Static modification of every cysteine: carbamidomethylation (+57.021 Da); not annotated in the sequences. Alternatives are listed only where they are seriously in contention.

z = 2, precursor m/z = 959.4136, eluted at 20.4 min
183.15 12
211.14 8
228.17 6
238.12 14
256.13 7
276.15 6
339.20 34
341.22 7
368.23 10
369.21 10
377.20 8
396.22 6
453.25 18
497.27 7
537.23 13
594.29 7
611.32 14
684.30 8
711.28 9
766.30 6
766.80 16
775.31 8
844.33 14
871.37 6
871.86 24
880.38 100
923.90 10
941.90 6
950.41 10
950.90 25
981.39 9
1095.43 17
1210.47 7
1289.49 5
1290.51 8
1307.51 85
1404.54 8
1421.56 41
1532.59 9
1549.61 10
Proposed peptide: ASPLQNPDNHCFCTEK, probability 99%
PTMs: only the fixed ones | Elemental formula: C79H120N24O28S2 | Calculated mass: 1916.8145 Da | Precursor error: -1.0 ppm | Intensity explained: 96% | Termini: one end was not made by the enzyme | Order not shown by the fragments: E15-K16
Interpreted peaks: internal-PL-CO = 183.15, internal-PL = 211.14, b3-H2O = 238.12, b3 = 256.13, y2 = 276.15, internal-PLQ = 339.20, a4 = 341.22, b4 = 369.21, y3 = 377.20, internal-PLQN = 453.25, b5 = 497.27, y4 = 537.23, b6-NH3 = 594.29, b6 = 611.32, y5 = 684.30, y11++ = 711.28, y12-H2O++ = 766.30, y12-NH3++ = 766.80, y12++ = 775.31, y6 = 844.33, y14-H2O++ = 871.37, y14-NH3++ = 871.86, y14++ = 880.38, y15++ = 923.90, precursor-H2O++ = 950.41, precursor-NH3++ = 950.90, y7 = 981.39, y8 = 1095.43, y9 = 1210.47, y10-H2O = 1289.49, y10-NH3 = 1290.51, y10 = 1307.51, y11-NH3 = 1404.54, y11 = 1421.56, y12-NH3 = 1532.59, y12 = 1549.61

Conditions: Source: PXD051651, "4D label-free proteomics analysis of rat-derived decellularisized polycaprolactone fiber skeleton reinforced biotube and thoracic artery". Sample: Rattus norvegicus. The sample: material: decellularized polycaprolactone fiber reinforced biotube. The proteins had been digested by trypsin. Spectra from Orbitrap Fusion, fragmentation method HCD.